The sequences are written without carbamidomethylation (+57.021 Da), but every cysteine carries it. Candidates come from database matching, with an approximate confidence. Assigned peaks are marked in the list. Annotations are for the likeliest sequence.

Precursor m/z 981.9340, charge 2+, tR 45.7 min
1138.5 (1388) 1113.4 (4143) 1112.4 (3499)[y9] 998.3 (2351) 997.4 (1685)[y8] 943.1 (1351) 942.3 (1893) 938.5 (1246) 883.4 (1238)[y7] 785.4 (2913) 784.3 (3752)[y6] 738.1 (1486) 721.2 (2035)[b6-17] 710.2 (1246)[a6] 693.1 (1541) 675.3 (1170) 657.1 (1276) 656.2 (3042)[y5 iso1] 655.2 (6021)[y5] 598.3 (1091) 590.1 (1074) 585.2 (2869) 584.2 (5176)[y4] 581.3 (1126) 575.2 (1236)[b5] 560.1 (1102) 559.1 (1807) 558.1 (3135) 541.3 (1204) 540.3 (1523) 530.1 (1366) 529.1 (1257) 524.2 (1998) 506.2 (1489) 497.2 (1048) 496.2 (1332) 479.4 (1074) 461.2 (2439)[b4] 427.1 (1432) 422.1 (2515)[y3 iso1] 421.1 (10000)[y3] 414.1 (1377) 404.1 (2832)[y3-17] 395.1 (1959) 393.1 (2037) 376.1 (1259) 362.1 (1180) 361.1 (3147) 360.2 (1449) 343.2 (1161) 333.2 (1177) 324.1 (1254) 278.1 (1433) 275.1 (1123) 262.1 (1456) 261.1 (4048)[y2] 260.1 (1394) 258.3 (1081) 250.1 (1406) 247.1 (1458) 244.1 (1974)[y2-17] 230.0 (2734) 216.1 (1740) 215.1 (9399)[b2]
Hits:
* TLMDNYLDNVEAYCNK	high, 99%
Formula: C83H127N21O30S2; Monoisotopic mass: 1961.8499 Da; Error: +1.8 ppm; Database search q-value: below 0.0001; Protein match: ATP-dependent protease PrkA (prkA, P39134); Residues: 490-505; Observed mass: 1961.853 Da; Order not fixed by the main ion series: T1-L2, M3-D4, Y6-L7, N15-K16

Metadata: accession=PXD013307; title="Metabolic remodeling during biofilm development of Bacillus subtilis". Sample species: Bacillus subtilis subsp. subtilis NCIB 3610 = ATCC 6051 = DSM 10. The sample: strain: NCIB 3610; material: pellicle biofilm cells; time: 28 h. Protein digestion was performed with trypsin. The peptide ions were fragmented by HCD. MS2 resolution: low (0.5 m/z tolerance).